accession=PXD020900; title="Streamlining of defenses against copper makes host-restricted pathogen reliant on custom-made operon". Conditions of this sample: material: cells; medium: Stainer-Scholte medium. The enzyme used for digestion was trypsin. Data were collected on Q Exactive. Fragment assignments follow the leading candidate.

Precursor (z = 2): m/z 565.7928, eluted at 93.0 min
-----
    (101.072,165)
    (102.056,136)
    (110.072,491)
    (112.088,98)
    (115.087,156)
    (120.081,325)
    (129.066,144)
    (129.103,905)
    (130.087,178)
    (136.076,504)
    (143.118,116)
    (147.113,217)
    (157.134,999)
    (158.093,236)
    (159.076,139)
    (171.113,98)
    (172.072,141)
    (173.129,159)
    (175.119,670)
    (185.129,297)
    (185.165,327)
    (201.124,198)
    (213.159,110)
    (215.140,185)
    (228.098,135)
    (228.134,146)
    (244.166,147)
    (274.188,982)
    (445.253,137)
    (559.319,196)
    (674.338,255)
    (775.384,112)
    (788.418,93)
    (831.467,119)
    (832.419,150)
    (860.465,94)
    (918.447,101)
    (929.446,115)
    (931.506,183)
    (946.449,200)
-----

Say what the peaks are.
112.088 = imm(R-NH3), 143.118 = int GL-CO, 157.134 = a(2), 158.093 = y(1)-NH3, 159.076 = int GT, 171.113 = int GL, 172.072 = int NG, 175.119 = y(1), 185.129 = b(2), 228.134 = int IN, 274.188 = y(2), 559.319 = y(5), 674.338 = y(6), 775.384 = y(7), 832.419 = y(8), 929.446 = y(9)-NH3, 946.449 = y(9)

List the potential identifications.
AINGTDGLDVR (0.99)

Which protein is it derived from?
Flagellar hook-associated protein 2 (fliD, A0ABR4RHA6), residues 151 to 161.